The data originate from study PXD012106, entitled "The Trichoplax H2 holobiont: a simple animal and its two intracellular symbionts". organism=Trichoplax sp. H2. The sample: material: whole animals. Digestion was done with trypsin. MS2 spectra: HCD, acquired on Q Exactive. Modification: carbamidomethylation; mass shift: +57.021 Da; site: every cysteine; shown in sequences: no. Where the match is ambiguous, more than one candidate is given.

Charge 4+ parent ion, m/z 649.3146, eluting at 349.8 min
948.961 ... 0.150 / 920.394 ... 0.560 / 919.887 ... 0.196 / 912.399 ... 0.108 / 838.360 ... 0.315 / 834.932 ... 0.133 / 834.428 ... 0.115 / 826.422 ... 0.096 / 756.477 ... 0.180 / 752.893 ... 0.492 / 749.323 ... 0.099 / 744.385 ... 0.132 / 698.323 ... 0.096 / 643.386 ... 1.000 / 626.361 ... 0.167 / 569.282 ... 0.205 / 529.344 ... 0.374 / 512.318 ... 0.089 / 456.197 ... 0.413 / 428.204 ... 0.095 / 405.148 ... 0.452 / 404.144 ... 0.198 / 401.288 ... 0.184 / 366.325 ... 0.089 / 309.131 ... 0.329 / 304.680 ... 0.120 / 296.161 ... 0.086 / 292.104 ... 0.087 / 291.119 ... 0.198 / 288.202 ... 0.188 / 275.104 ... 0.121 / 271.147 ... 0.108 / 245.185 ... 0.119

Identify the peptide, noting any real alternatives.
GNHFIEGGDYGNREEYINQLIR (99%)

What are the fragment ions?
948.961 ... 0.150 y16 2+ / 920.394 ... 0.560 ? / 919.887 ... 0.196 b16 2+ / 912.399 ... 0.108 ? / 838.360 ... 0.315 b15 2+ / 834.932 ... 0.133 y13 2+ iso1 / 834.428 ... 0.115 y13 2+ / 826.422 ... 0.096 ? / 756.477 ... 0.180 y6 / 752.893 ... 0.492 y12 2+ / 749.323 ... 0.099 ? / 744.385 ... 0.132 y12-NH3 2+ / 698.323 ... 0.096 b6 / 643.386 ... 1.000 y5 / 626.361 ... 0.167 y5-NH3 / 569.282 ... 0.205 b5 / 529.344 ... 0.374 y4 / 512.318 ... 0.089 y4-NH3 / 456.197 ... 0.413 b4 / 428.204 ... 0.095 a4 / 405.148 ... 0.452 ? / 404.144 ... 0.198 ? / 401.288 ... 0.184 y3 / 366.325 ... 0.089 ? / 309.131 ... 0.329 b3 / 304.680 ... 0.120 ? / 296.161 ... 0.086 ? / 292.104 ... 0.087 b3-NH3 / 291.119 ... 0.198 b3-H2O / 288.202 ... 0.188 y2 / 275.104 ... 0.121 ? / 271.147 ... 0.108 ? / 245.185 ... 0.119 ?

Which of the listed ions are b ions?
b3, b4, b5, b6, b15 and b16.

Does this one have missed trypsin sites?
Cleavage was missed after R13, for a total of 1.

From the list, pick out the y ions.
y2, y3, y4, y5, y6, y12, y13 and y16.